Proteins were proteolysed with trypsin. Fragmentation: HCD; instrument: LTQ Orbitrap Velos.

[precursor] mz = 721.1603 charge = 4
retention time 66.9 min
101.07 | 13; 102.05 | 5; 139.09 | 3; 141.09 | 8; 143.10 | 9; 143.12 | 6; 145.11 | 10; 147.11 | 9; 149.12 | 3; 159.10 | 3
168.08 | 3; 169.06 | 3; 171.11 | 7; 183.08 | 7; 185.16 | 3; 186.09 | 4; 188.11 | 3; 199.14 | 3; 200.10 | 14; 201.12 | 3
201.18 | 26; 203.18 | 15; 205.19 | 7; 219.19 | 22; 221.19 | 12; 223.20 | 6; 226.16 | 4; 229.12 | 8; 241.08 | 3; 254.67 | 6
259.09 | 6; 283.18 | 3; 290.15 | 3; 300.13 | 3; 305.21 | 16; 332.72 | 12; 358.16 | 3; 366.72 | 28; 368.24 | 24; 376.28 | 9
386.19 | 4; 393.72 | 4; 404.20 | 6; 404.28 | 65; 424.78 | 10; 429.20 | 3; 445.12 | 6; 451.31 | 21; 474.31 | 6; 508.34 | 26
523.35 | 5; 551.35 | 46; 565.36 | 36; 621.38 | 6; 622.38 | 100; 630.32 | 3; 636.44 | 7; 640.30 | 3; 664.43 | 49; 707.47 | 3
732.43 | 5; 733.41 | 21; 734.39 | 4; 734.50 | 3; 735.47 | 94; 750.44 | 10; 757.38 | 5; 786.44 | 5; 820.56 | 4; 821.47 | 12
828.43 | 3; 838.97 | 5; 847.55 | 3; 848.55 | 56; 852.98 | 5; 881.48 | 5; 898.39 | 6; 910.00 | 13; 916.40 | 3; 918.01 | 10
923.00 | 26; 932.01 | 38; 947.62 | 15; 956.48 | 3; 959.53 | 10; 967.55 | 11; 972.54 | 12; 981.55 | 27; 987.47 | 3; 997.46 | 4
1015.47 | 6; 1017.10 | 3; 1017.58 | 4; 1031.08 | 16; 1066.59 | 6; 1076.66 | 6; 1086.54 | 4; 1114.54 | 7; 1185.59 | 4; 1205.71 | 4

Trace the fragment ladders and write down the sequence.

Precursor m/z 721.1603 at 4+ works out to 2880.612 Da neutral mass.

y-ion ladder, read starting at the C-terminus, from H2O plus a proton (19.018):
y1 451.31: +432.29 = K(+304.21)
y2 508.34: +57.03 = G
y3 565.36: +57.02 = G
y4 622.38: +57.02 = G
y5 750.44: +128.06 = Q
y6 821.47: +71.03 = A
MH+ exceeds the last y ion by 2060.15, corresponding to a gap, not read here

b-ion ladder, read starting at the N-terminus, from a single proton (1.007):
b1 404.28: +403.27 = V with the terminal +304.21
b2 551.35: +147.07 = F
b3 664.43: +113.08 = L/I
b4 735.47: +71.04 = A
b5 848.55: +113.08 = L/I
b6 947.62: +99.07 = V
b7 1076.66: +129.04 = E
b8 1205.71: +129.05 = E

The complement of y 821.47 lies 855.45 from b 1205.71: a gap, not read here

So far the sequence reads (itraq8)-VFLALVEE<gap 855.45>AQGGGK(itraq8), with masses in place of the unread parts. Any L could be I.

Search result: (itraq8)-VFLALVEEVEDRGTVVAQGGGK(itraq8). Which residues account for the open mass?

VEDRGTVV weighs 855.445, for the gap of 855.45.
The peptide's calculated mass is 2880.617 Da.

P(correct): 0.99
Peaks accounted for:
101.07: imm(Q)
102.05: imm(E)
143.12: internal VA-CO
171.11: internal VA
186.09: internal QG
199.14: internal VV
200.10: internal AQ
201.12: internal TV
226.16: y(1)^2+
229.12: internal VE
241.08: internal EE-H2O
254.67: y(2)^2+
259.09: internal EE
283.18: y(3)^2+
300.13: internal QGGG
305.21: whole tag
358.16: internal VEE
376.28: a(1)
404.28: b(1)
451.31: y(1)
508.34: y(2)
523.35: a(2)
551.35: b(2)
565.36: y(3)
622.38: y(4)
636.44: a(3)
664.43: b(3)
707.47: a(4)
733.41: y(5)-NH3
735.47: b(4)
750.44: y(5)
820.56: a(5)
821.47: y(6)
838.97: y(14)^2+
848.55: b(5)
852.98: b(12)^2+
881.48: b(13)^2+
923.00: b(14)-H2O^2+
932.01: b(14)^2+
947.62: b(6)
972.54: b(15)-H2O^2+
981.55: b(15)^2+
1031.08: b(16)^2+
1066.59: b(17)^2+
1076.66: b(7)
1205.71: b(8)